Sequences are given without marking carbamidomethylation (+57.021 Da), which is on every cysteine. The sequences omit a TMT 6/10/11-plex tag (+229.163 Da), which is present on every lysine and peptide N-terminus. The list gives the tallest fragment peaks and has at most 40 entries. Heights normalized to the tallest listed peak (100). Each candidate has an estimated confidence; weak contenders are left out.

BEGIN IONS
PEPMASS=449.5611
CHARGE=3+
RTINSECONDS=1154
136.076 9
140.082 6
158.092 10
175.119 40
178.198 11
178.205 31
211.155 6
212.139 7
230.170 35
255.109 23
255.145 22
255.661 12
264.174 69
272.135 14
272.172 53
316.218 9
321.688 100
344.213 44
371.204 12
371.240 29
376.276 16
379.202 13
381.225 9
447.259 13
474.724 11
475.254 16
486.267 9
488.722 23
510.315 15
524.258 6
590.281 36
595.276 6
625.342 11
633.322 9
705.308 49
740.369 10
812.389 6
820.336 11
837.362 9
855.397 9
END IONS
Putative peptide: NMDDDRVPR (confidence 0.99)
Formula: C51[13C]4H92N17[15N]O19S | Calculated mass: 1345.6611 Da | Intensity explained: 79% | Bonds covered: 8 of 8 | Taxon: Mus musculus | Order not fixed by the main ion series: none
Identified fragments: y1-NH3 at 158.092, y1 at 175.119, cleaved tag at 230.170, y2-NH3 at 255.145, y4-NH3(2+) at 255.661, y4(2+) at 264.174, int. DR at 272.135, y2 at 272.172, a1 at 316.218, y5(2+) at 321.688, b1 at 344.213, int. DRV at 371.204, y3 at 371.240, y6(2+) at 379.202, a2 at 447.259, b2 at 475.254, b6(2+) at 488.722, y4-NH3 at 510.315, b3 at 590.281, y5-NH3 at 625.342, b4 at 705.308, y6-NH3 at 740.369, b5 at 820.336, y7-NH3 at 855.397

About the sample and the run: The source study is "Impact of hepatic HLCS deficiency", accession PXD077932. Material from Mus musculus was analysed. Conditions of this sample: run type: fraction series; material: liver; genotype: Hlcs floxed; time: 24 h fasted; tmt mix: eGFP-injected control and iCre-injected Hlcs liver knockout; fraction: 2. Peptides were generated by digestion with trypsin. Note that the data were acquired on Orbitrap Fusion Lumos with HCD fragmentation.